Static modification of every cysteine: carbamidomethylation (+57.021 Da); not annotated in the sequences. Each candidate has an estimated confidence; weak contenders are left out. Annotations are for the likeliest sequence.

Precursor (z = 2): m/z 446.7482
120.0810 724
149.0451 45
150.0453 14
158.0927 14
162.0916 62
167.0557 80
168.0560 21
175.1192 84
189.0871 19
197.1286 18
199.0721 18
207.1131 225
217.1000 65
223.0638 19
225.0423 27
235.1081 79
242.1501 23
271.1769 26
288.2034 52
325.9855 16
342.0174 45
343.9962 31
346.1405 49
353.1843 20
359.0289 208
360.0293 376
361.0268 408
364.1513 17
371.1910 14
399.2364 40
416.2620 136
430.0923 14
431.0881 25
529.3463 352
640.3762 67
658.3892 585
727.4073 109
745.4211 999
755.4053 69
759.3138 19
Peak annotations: 745.4211 is y6, 120.0810 is imm(F), 658.3892 is y5, 529.3463 is y4, 207.1131 is a2, 416.2620 is y3, 727.4073 is y6-H2O, 175.1192 is y1, 235.1081 is b2, 640.3762 is y5-H2O, 217.1000 is b2-H2O, 288.2034 is y2, 346.1405 is b3-H2O, 399.2364 is y3-NH3, 271.1769 is y2-NH3, 242.1501 is LQ internal, 353.1843 is ELQ-H2O internal, 364.1513 is b3, 158.0927 is y1-NH3, 371.1910 is ELQ internal
Possible identities:
1) FSELQLR | 0.99
PTMs: none
Formula: C40H65N11O12
Monoisotopic mass: 891.4814 Da
Precursor error: +0.5 ppm
Share of listed intensity explained: 71%
Bonds covered: 6 of 6
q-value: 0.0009
Protein: Uncharacterized protein DDB_G0284459-like isoform X1 (LOC113502792, A0A7E5WHX9)
Precursor neutral mass: 891.482 Da
Order not fixed by the main ion series: none

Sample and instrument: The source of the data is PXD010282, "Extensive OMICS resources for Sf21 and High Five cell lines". Species in the dataset: Spodoptera frugiperda and Trichoplusia ni. Sample conditions: strain: High Five; material: cells; extract: tryptic peptides, high pH reversed-phase prefractionated; method: MaxQuant Andromeda peak list, HCD FTMS. Enzyme: trypsin. Note that fragments of known charge are reported as if singly charged.